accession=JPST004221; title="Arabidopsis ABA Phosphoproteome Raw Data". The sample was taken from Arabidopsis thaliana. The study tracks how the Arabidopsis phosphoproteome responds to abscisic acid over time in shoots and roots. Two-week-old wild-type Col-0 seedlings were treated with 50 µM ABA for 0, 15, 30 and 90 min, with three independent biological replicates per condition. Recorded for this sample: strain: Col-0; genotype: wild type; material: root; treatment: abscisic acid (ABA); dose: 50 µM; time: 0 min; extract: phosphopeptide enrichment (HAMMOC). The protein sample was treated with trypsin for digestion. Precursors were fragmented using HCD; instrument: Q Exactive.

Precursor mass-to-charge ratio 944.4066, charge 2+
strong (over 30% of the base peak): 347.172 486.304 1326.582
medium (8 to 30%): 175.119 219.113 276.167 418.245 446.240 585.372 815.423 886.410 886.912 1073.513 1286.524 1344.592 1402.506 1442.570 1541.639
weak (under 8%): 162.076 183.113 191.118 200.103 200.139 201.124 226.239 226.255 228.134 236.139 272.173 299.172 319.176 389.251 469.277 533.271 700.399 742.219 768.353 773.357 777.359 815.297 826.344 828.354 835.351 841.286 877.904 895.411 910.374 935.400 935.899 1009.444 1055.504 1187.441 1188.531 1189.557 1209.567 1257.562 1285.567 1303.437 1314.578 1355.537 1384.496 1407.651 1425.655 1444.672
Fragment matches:
y1	175.12
a2	191.12
internal AQ	200.10
internal QV-CO	200.14
b2	219.11
internal QV	228.13
y2	276.17
internal AQV	299.17
a3	319.18
b3	347.17
y3	389.25
a4	418.25
b4	446.24
y4-NH3	469.28
y4	486.30
b5	533.27
y5	585.37
y6	700.40
b7	815.30
y7	815.42
y14-H2O++	826.34
y14++	835.35
precursor-H3PO4++	895.41
precursor-H2O++	935.40
precursor-NH3++	935.90
y9-H2O	1055.50
y9	1073.51
y10	1188.53
y11-H3PO4	1257.56
b11	1303.44
y12-H3PO4	1344.59
y11	1355.54
b12-H2O	1384.50
b12	1402.51
y12	1442.57
y13	1541.64
Top hit: FAQVSS(+79.97)DEEDDVPITR
Certainty: firm, 99%
Runners-up: none
Calculated mass: 1886.7935 Da
Mass error: +2.7 ppm
Share of listed intensity explained: 73%
Residues whose order the peaks leave open: F1-A2